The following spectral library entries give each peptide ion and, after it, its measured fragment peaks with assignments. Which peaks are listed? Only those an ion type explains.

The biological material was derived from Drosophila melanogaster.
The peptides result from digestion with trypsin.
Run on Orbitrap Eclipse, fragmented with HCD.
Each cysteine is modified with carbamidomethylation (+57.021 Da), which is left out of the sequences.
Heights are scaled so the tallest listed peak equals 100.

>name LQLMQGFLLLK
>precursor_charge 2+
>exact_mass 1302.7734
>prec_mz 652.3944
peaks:
120.081 27 <imm. F>
129.102 26 <y(1)-H2O>
130.086 10 <y(1)-NH3>
147.113 17 <y(1)>
225.123 25 <b(2)-NH3>
242.150 100 <b(2)>
260.197 13 <y(2)>
318.182 11 <int. GFL>
355.234 21 <b(3)>
373.281 12 <y(3)>
486.365 9 <y(4)>
690.455 26 <y(6)>
801.488 11 <y(7)-NH3>
818.512 22 <y(7)>
949.553 46 <y(8)>
1062.636 78 <y(9)>
1173.670 10 <y(10)-NH3>
//
How sure: confident